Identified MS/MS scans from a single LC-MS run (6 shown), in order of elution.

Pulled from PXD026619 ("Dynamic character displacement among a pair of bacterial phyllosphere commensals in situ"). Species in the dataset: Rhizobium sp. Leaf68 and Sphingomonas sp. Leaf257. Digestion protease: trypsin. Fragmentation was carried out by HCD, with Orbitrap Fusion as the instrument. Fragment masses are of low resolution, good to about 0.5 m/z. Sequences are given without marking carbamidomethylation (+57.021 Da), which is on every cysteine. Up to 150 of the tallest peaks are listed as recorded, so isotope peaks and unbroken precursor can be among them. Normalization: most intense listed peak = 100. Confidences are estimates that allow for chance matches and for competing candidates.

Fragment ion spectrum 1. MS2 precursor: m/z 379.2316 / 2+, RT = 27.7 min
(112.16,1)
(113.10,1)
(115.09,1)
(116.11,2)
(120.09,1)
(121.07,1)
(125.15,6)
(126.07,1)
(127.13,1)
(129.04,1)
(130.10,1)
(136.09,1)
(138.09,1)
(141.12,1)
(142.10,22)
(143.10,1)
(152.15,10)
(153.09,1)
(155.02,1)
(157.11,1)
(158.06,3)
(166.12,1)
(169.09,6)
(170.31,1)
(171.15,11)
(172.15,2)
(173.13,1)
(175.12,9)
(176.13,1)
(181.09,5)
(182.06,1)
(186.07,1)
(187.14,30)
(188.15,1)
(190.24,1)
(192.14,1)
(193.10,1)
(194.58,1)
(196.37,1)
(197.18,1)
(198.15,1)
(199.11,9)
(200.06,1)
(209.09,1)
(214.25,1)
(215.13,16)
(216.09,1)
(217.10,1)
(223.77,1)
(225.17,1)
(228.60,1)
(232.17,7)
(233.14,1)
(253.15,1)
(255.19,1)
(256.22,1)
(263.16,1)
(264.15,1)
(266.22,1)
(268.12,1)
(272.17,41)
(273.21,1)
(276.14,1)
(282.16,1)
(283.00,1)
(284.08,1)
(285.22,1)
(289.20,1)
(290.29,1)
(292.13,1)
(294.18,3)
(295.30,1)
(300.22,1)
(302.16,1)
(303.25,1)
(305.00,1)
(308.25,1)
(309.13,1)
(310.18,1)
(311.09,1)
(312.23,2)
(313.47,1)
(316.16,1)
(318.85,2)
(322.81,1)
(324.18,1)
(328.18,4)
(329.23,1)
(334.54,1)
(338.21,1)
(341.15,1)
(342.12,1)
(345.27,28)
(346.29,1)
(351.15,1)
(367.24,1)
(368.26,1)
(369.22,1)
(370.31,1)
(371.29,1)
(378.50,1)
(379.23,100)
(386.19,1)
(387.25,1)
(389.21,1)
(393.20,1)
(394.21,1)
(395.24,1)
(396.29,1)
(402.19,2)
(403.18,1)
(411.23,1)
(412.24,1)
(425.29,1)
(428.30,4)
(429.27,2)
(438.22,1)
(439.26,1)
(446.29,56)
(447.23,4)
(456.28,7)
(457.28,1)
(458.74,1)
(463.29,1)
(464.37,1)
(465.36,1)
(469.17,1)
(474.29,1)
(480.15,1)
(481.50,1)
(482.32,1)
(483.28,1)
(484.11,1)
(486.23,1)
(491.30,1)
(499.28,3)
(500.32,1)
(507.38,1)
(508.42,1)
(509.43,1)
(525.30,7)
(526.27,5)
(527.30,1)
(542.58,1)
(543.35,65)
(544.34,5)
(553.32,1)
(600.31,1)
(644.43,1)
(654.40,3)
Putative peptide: LTPTIGR
Confidence: confident
Next best: none close
Peak identities:
158.06  y1-NH3
175.12  y1
187.14  a2
215.13  b2
232.17  y2
272.17  y5++
294.18  b3-H2O
312.23  b3
328.18  y3-NH3
345.27  y3
428.30  y4-H2O
446.29  y4
447.23  y4 13C
525.30  y5-H2O
543.35  y5
544.34  y5 13C

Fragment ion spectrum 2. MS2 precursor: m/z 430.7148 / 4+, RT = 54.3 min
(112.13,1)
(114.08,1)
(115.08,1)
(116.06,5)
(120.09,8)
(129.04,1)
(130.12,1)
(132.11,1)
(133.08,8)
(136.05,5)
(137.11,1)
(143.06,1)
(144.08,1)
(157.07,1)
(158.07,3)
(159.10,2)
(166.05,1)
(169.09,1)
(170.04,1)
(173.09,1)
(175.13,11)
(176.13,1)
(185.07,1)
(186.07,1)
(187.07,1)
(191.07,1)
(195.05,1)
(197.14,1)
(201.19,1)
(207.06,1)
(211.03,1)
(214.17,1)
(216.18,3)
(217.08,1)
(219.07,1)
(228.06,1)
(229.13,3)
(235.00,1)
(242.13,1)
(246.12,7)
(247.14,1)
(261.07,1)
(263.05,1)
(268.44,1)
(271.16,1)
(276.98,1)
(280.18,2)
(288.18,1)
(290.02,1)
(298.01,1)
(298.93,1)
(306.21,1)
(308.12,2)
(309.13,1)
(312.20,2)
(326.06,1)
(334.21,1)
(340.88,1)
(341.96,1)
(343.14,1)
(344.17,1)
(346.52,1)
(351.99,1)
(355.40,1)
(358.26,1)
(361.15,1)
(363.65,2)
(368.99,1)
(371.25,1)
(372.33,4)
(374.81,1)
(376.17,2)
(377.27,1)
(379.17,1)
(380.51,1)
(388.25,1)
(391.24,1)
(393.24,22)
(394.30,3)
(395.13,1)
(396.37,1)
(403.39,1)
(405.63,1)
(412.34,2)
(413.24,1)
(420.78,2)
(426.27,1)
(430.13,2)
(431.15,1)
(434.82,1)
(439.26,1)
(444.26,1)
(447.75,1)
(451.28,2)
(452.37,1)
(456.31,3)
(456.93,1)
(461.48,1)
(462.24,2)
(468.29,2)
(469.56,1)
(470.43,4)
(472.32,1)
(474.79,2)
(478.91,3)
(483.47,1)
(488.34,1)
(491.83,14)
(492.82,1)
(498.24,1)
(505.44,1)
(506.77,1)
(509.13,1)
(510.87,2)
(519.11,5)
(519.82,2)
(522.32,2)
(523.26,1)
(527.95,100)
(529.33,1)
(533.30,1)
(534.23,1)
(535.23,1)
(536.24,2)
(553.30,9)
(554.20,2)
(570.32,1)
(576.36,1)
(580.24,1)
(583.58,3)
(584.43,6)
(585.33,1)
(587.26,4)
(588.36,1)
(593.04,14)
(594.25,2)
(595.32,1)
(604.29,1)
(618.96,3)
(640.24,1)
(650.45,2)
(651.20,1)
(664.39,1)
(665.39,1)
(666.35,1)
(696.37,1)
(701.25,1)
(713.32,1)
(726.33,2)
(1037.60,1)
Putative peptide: WREDRPVDICFAR
Confidence: confident
Next best: none close
Peak identities:
120.09  imm F
158.07  y1-NH3
175.13  y1
229.13  y2-NH3
246.12  y2
372.33  b5++
393.24  y3
394.30  y3 13C
470.43  b7++
527.95  b8++
553.30  y4
554.20  y4 13C
584.43  b9++
587.26  b4
588.36  b4 13C
726.33  b5-NH3

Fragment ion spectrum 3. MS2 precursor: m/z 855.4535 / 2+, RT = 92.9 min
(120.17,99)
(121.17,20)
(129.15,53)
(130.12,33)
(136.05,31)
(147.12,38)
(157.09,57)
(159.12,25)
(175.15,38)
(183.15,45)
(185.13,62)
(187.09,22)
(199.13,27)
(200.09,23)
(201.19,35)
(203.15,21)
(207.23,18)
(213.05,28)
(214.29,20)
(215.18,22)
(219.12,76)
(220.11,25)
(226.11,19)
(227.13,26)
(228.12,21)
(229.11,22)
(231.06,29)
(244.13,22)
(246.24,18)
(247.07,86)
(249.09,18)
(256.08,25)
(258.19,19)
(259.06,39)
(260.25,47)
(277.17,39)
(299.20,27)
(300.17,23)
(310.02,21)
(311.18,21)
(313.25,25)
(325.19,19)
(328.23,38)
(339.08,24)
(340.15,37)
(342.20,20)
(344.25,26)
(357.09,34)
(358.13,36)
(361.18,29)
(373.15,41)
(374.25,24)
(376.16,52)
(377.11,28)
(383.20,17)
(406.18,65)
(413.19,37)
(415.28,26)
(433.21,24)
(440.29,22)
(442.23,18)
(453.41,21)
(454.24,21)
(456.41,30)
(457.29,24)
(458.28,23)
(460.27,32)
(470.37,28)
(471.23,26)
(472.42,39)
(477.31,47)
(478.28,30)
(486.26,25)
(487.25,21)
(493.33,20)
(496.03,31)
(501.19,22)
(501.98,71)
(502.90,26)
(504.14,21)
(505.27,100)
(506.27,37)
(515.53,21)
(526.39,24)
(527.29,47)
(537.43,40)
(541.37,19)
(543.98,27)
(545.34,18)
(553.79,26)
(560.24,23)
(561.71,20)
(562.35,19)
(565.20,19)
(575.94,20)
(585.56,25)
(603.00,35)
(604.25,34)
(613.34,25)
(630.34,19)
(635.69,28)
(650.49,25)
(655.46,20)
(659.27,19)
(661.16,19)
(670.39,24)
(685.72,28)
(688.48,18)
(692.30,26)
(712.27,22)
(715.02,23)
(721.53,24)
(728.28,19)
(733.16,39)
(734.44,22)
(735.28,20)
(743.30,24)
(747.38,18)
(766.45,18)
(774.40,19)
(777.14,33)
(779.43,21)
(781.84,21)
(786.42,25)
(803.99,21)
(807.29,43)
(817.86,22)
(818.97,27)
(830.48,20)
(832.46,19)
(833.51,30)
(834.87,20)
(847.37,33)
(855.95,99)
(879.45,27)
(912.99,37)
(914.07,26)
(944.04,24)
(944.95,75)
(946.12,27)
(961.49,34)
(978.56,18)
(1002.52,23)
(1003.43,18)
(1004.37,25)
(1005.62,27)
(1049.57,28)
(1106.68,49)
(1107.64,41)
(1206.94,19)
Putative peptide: VFEEVGGYDEIVLLK
Confidence: confident
Next best: none close
Peak identities:
120.17  imm F
129.15  y1-H2O
136.05  imm Y
147.12  y1
219.12  a2
229.11  b2-H2O
247.07  b2
260.25  y2
376.16  b3
472.42  y4
477.31  a4
505.27  b4
506.27  b4 13C
585.56  y5
1049.57  y9
1106.68  y10
1107.64  y10 13C

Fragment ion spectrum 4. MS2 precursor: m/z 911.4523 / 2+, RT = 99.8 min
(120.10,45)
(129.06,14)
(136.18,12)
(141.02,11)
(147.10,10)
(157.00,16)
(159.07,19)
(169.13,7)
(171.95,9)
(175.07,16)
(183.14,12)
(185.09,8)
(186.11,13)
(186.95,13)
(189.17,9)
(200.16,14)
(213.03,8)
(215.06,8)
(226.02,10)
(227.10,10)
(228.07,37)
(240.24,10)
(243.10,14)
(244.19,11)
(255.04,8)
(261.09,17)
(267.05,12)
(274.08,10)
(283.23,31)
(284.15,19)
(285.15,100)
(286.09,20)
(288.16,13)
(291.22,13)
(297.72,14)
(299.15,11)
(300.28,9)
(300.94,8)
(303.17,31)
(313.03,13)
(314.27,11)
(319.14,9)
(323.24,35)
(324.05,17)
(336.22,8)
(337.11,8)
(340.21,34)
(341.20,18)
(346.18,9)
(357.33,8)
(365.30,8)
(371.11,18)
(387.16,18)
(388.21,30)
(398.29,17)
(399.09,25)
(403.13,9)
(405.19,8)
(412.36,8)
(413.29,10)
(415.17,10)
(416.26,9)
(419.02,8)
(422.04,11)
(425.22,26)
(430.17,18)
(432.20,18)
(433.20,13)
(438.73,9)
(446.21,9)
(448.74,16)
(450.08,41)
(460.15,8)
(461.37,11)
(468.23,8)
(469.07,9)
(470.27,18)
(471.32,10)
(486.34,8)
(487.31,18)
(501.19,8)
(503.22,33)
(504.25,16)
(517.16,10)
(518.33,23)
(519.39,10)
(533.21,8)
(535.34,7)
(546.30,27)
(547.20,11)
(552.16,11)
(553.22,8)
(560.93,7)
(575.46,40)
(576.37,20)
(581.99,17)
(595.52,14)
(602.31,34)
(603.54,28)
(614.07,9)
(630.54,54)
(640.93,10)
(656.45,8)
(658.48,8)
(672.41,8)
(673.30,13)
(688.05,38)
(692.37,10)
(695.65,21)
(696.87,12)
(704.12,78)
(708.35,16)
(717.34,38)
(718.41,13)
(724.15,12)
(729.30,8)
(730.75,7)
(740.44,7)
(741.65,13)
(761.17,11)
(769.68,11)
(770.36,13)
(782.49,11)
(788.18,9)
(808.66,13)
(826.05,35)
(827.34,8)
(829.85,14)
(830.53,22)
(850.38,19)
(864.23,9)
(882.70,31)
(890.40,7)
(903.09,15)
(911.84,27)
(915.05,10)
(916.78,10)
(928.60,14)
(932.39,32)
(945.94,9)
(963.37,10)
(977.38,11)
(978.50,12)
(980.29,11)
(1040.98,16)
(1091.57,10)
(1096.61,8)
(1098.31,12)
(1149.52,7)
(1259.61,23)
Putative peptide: LNGMFPANFLDVGGGANK
Confidence: confident
Next best: none close
Peak identities:
120.10  imm F
129.06  y1-H2O
147.10  y1
200.16  a2
228.07  b2
243.10  y2-H2O
261.09  y2
267.05  b3-H2O
285.15  b3
388.21  a4
399.09  b4-NH3
446.21  y5
486.34  y6-NH3
503.22  y6
535.34  a5
546.30  b5-NH3 or y11++
602.31  y7
630.54  y13++
704.12  y14++
717.34  y8
718.41  y8 13C
827.34  b8-H2O
830.53  y9
1091.57  y11
1259.61  y13

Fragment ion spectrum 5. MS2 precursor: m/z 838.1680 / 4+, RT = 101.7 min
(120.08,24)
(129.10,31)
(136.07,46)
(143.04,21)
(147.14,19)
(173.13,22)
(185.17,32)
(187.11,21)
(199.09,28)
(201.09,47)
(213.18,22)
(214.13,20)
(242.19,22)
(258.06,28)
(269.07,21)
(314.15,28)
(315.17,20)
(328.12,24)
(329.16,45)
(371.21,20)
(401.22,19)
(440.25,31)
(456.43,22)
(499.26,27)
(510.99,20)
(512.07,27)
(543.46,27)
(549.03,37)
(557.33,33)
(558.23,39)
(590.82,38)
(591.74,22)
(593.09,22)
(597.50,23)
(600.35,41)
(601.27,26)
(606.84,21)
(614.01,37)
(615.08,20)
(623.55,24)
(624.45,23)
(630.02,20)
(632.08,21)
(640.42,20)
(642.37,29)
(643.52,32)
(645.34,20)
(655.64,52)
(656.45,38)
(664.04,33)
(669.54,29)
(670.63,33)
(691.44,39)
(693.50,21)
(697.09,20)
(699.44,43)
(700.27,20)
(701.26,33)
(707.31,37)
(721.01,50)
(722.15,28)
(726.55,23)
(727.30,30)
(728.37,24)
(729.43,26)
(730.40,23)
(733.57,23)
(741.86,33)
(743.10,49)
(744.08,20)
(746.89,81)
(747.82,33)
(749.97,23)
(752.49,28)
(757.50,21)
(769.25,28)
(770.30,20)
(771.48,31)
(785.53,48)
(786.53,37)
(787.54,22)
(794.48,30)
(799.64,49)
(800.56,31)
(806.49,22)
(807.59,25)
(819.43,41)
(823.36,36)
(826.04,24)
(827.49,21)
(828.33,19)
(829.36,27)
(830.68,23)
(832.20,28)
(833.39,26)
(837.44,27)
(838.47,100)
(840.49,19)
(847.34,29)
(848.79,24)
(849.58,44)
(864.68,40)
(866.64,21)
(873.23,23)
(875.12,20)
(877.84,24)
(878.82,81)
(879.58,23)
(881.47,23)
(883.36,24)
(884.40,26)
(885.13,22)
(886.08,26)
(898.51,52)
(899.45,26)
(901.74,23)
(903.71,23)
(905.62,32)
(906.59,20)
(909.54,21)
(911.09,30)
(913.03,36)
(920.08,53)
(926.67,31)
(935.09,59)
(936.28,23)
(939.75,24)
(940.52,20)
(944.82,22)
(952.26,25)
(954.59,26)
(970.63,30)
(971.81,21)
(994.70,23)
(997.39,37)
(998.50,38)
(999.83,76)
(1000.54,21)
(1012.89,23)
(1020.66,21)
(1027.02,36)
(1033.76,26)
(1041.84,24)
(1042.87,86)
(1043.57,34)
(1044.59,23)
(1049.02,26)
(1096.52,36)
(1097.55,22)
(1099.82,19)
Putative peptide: ISNGPYHGGTELVDAAAVDSGEIVVQAVCGHVK
Confidence: confident
Next best: none close
Peak identities:
136.07  imm Y
147.14  y1
173.13  a2
201.09  b2
440.25  y4
600.35  y5
614.01  b12++ or y18+++
699.44  y6
700.27  y6 13C
827.49  b17++
883.36  b9
898.51  y8
899.45  y8 13C
920.08  y18++
997.39  y9
1096.52  y10
1097.55  y10 13C

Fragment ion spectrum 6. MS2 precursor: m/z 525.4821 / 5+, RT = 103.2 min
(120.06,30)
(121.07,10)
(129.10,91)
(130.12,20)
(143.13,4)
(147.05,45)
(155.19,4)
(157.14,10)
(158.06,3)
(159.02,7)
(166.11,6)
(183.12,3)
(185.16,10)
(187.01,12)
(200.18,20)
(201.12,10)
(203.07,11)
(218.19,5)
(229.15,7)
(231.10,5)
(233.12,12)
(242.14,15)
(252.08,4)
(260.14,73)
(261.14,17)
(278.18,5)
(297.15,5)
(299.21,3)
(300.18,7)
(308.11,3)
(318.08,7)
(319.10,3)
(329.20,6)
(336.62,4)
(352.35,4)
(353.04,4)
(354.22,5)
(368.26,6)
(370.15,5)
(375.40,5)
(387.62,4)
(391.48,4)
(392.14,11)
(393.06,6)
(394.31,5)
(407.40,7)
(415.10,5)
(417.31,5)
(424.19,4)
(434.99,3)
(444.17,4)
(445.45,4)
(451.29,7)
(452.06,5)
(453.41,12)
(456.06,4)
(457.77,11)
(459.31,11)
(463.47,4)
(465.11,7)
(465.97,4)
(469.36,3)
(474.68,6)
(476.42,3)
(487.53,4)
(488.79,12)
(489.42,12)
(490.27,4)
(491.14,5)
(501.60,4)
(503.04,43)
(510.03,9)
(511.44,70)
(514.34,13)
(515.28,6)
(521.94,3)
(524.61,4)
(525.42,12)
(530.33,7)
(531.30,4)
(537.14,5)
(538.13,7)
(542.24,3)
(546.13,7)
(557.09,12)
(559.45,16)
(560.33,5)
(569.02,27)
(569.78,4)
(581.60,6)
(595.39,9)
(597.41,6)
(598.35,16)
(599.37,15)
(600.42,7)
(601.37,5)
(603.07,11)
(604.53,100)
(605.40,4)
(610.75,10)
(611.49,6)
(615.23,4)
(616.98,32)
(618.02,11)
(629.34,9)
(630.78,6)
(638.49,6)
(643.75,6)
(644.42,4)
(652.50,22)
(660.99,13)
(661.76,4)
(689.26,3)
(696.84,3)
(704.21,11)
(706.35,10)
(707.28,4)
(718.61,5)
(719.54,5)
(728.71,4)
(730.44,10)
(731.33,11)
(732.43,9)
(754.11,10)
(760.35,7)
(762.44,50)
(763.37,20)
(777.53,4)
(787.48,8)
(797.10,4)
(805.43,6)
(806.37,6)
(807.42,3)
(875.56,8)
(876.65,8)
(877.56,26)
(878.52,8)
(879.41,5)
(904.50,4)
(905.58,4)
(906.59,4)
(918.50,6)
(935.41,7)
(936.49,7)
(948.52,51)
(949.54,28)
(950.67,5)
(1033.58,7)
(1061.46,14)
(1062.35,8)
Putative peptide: AKEGKPYMVLDAIADFRELTDIK
Confidence: confident
Next best: none close
Peak identities:
120.06  imm F
129.10  y1-H2O
147.05  y1
200.18  b2
242.14  y2-H2O
260.14  y2
329.20  b3
453.41  b8++
476.42  y4
503.04  b9++ or y13+++
511.44  y8++
514.34  b5
515.28  b5 13C
559.45  b10++
569.02  y9++
604.53  y10++
616.98  b11++
660.99  y11++
704.21  y18+++
754.11  y13++
905.58  b8